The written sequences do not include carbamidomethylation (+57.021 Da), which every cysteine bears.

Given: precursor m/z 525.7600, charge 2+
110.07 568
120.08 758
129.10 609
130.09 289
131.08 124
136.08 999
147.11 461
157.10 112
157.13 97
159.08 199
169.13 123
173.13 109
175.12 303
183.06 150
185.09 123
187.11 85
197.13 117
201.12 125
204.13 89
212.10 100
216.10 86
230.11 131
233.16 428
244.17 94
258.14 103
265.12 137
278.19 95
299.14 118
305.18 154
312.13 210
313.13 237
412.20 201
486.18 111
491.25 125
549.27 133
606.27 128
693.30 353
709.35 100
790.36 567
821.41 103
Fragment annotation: imm. F = 120.08, y1-H2O = 129.10, y8 = 790.36, y1 = 147.11, a2 = 233.16, y7 = 693.30, y1-NH3 = 130.09, y3 = 305.18, y6 = 606.27, y5 = 491.25, y2-NH3 = 201.12, internal PSDAD = 486.18
Best candidate: LFPSDADSAK
Conf.: firm
Not ruled out: none in contention
Modified residues: none; Elemental formula: C46H71N11O17; Calculated monoisotopic mass: 1049.5029 Da; Mass error: +2.4 ppm; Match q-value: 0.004; Neutral mass: 1049.505 Da; Termini: one end was not made by the enzyme

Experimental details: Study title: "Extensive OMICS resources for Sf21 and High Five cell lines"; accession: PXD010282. Species listed for the study: Spodoptera frugiperda and Trichoplusia ni. Recorded for this sample: strain: Sf21; material: cells; extract: tryptic peptides, high pH reversed-phase prefractionated; method: MaxQuant Andromeda peak list, HCD FTMS. Enzyme: trypsin. Note that fragments of known charge are reported as if singly charged.